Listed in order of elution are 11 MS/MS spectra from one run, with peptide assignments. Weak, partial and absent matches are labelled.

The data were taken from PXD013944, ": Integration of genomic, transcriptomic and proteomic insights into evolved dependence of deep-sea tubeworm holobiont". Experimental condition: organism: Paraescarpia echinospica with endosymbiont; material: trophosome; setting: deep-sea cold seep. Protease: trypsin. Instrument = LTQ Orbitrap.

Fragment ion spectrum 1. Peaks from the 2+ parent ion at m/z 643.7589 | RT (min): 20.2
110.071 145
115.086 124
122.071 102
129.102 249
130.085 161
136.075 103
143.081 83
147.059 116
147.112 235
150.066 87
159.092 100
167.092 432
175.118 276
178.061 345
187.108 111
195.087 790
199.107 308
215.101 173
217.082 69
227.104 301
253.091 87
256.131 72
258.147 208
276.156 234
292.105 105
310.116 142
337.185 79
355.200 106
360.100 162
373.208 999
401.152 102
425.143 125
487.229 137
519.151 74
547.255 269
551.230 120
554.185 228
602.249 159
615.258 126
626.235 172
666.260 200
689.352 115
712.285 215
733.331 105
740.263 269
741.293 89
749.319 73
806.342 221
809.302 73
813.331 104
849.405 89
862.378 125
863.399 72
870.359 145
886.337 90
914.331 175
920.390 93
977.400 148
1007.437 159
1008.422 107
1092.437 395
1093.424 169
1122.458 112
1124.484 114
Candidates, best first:
* VDSNGFDNM[+15.9949]DR at M+1 (confidence 80%)
Peak annotations: 175.12 is y1, 187.11 is a2, 215.10 is b2, 487.23 is y4-CH4SO, 551.23 is y4, 602.25 is b6-H2O, 666.26 is y5, 813.33 is y6, 870.36 is y7, 920.39 is y8-CH4SO, 1122.46 is y10-CH4SO

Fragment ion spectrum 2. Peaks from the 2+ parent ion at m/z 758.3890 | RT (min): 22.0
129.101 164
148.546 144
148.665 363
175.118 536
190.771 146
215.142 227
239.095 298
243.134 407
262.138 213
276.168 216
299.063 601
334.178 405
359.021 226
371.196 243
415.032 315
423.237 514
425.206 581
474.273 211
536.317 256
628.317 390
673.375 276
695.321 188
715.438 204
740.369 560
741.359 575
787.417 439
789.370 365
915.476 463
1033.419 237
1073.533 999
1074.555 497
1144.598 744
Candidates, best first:
* IEQAGTQNHIFTR at M+1 (confidence 99%)
Peak annotations: 175.12 is y1, 215.14 is a2, 243.13 is b2, 276.17 is y2, 371.20 is b3, 423.24 is y3, 425.21 is b4-NH3, 536.32 is y4, 628.32 is y11-NH3++, 673.38 is y5, 787.42 is y6, 915.48 is y7, 1073.53 is y9, 1144.60 is y10

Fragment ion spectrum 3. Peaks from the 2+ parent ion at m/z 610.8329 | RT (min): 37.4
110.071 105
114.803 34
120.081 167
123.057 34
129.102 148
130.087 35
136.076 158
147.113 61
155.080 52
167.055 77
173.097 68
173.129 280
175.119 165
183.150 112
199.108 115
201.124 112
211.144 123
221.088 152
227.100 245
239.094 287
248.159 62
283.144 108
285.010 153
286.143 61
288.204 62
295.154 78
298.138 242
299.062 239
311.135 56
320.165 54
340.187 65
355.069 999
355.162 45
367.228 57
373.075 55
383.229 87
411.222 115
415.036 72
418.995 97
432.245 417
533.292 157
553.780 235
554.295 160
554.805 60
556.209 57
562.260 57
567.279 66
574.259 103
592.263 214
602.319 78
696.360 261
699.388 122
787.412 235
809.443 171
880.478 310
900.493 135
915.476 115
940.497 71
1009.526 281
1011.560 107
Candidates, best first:
* LPEAIYTPSTK at M+1 (confidence 99%)
Peak annotations: 129.10 is y1-H2O, 130.09 is y1-NH3, 136.08 is imm Y, 147.11 is y1, 183.15 is a2, 211.14 is b2, 248.16 is y2, 298.14 is internal PEA, 340.19 is b3, 383.23 is a4, 411.22 is b4, 432.25 is y4, 533.29 is y5, 553.78 is y10++, 696.36 is y6, 809.44 is y7, 880.48 is y8, 1009.53 is y9

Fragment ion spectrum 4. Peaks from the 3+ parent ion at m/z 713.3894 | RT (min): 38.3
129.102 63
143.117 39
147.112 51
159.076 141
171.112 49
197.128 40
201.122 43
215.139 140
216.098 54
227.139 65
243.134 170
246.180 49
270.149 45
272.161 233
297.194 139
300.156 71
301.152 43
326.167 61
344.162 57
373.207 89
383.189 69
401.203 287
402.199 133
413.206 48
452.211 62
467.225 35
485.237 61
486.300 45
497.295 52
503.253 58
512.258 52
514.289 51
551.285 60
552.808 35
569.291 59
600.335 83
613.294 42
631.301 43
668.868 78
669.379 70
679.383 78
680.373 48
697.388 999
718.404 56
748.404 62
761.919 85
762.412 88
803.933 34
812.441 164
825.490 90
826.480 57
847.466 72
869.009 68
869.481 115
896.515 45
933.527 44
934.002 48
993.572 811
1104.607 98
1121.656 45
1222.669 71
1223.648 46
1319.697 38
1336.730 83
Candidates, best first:
* TGLEITSVNTQPAKPPEQVK at M+1 (confidence 99%)
Peak annotations: 129.10 is y1-H2O, 143.12 is internal GL-CO, 147.11 is y1, 159.08 is b2, 171.11 is internal GL, 197.13 is internal IT-H2O, 215.14 is internal IT, 216.10 is internal NT, 243.13 is internal LE, 246.18 is y2, 272.16 is b3, 297.19 is internal PAK, 300.16 is internal GLE, 301.15 is internal SVN, 373.21 is a4, 383.19 is b4-H2O, 401.20 is b4, 402.20 is internal TSVN, 452.21 is internal PPEQ, 497.30 is y9++, 514.29 is b5, 551.29 is internal PPEQV, 552.81 is y10-NH3++, 600.34 is y5, 668.87 is y12++, 679.38 is y6-H2O, 680.37 is y6-NH3, 697.39 is y6, 718.40 is y13++, 761.92 is y14++, 803.93 is y15-NH3++, 812.44 is y15++, 825.49 is y7, 896.52 is y8, 993.57 is y9, 1104.61 is y10-NH3, 1222.67 is y11, 1223.65 is b12-H2O, 1319.70 is y12-NH3, 1336.73 is y12

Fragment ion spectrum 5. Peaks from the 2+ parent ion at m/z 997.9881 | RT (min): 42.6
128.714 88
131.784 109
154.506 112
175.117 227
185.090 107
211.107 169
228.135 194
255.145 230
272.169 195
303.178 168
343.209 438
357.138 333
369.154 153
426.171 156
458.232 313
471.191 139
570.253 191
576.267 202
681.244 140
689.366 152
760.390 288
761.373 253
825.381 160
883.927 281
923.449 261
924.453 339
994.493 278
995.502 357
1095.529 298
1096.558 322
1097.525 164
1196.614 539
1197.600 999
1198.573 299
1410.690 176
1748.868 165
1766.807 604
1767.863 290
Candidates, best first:
* VQPSGDN[+0.9840]VTTAYALSGEQR at M+1 (confidence 55%)
* VQPSGDNVTTAYALSGEQR at M+2 (confidence 35%)
The extra dalton could be deamidation or an isotope peak.
Peak annotations for the leading candidate: 175.12 is y1, 211.11 is b2-NH3, 228.14 is b2, 303.18 is y2, 357.14 is internal PSGD, 576.27 is y5, 689.37 is y6, 760.39 is y7, 883.93 is y17++, 923.45 is y8, 924.45 is y8 isotope, 994.49 is y9, 995.50 is y9 isotope, 1095.53 is y10, 1196.61 is y11, 1410.69 is y13, 1766.81 is y17

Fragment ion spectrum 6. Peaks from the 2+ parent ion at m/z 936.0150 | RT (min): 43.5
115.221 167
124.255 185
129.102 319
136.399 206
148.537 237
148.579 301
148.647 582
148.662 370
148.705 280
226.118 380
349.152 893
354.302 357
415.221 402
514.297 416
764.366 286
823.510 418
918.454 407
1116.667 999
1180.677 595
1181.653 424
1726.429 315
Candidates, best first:
* YGQVNKPM[+15.9949]LPVIVNGPK at M+1 (confidence 85%)
Peak annotations: 129.10 is y1-H2O, 349.15 is b3, 514.30 is y5, 823.51 is y8, 1180.68 is y11

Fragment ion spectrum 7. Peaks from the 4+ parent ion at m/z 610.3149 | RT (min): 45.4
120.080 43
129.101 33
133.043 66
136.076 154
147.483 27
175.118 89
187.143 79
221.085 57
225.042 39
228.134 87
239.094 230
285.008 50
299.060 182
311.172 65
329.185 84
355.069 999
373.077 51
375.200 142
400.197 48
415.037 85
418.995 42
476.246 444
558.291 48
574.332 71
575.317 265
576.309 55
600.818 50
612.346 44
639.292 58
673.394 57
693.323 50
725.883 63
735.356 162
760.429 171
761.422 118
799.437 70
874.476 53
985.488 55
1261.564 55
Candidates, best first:
* INTLLAPLHHQETAYC[+57.0215]VTAER at M+1 (confidence 90%)
Peak annotations: 133.04 is imm C(cam), 136.08 is imm Y, 175.12 is y1, 228.13 is b2, 311.17 is b3-H2O, 329.19 is b3, 375.20 is y3, 476.25 is y4, 558.29 is y5-NH3, 575.32 is y5, 725.88 is b13-H2O++, 735.36 is y6, 761.42 is b14-H2O++

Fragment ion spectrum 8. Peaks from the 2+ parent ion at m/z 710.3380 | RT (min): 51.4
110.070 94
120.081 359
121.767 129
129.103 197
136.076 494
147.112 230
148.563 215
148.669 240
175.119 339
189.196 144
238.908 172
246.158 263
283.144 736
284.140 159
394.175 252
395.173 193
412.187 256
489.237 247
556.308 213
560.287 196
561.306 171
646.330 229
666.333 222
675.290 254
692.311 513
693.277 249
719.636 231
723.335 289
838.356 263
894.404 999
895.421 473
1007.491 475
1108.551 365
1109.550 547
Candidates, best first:
* YFTLGNYAGGEAR at M+1 (confidence 99%)
Peak annotations: 120.08 is imm F, 136.08 is imm Y, 175.12 is y1, 246.16 is y2, 283.14 is a2, 394.18 is b3-H2O, 412.19 is b3, 489.24 is y5, 560.29 is y6, 723.34 is y7, 894.40 is y9, 1007.49 is y10, 1108.55 is y11, 1109.55 is y11 isotope

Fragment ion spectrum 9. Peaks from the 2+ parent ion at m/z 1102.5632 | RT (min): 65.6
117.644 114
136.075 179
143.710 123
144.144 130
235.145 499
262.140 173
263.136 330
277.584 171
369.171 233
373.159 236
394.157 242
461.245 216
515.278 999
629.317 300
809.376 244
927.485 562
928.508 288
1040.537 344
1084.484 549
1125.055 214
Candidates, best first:
* VYETPAGM[+15.9949]LNAIGLQNPGVDK at M+1 (confidence 90%)
Peak annotations: 136.08 is imm Y, 235.15 is a2, 262.14 is y2, 263.14 is b2, 369.17 is internal PGVD, 394.16 is internal YET, 515.28 is y5, 629.32 is y6, 927.49 is y9

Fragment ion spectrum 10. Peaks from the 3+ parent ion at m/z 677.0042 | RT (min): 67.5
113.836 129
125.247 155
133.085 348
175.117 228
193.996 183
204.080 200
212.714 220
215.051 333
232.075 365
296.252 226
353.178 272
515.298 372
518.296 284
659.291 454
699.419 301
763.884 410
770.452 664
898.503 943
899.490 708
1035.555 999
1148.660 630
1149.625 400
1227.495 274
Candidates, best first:
* AC[+57.0215]DGVDYVLHQAALGSVPR at M+1 (confidence 90%)
Peak annotations: 175.12 is y1, 204.08 is a2, 232.08 is b2, 515.30 is y5, 518.30 is y10++, 699.42 is y7, 770.45 is y8, 898.50 is y9, 1035.56 is y10, 1148.66 is y11

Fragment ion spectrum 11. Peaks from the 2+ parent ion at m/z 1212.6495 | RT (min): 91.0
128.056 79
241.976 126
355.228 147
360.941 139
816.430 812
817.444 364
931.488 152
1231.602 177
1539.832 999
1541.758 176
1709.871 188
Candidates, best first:
* LLQEETGLPVIVAEDPLTC[+57.0215]VAR at M+1 (confidence 60%)
Peak annotations: 355.23 is b3, 816.43 is y7, 1539.83 is y14